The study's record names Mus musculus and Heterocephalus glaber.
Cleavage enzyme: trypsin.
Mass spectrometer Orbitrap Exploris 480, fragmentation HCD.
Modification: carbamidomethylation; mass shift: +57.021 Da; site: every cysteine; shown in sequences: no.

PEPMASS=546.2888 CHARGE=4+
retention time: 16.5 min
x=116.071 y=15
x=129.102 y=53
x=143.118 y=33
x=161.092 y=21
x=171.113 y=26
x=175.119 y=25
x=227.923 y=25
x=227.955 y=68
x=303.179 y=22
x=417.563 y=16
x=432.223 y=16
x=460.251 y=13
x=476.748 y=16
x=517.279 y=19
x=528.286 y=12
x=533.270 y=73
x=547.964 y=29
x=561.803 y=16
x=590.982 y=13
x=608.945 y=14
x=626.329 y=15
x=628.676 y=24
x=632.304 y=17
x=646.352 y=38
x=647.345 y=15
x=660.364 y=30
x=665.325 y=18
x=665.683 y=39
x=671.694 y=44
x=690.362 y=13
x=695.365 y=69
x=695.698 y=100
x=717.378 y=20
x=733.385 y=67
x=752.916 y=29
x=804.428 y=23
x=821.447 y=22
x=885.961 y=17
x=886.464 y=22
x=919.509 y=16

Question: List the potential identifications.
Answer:
1. LRSHENKSVAQQASLTEQR (0.99)

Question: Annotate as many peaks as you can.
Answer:
ion	m/z
y1	175.119
y2	303.179
b11+++	417.563
y3	432.223
b12+++	460.251
b8++	476.748
b9-H2O++	517.279
y4	533.270
b10++	561.803
y5	646.352
y18+++	690.362
y6	733.385
y7	804.428

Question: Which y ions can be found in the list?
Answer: y1, y2, y3, y4, y5, y6, y7 and y18.

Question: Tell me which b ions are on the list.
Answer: b8, b10, b11 and b12.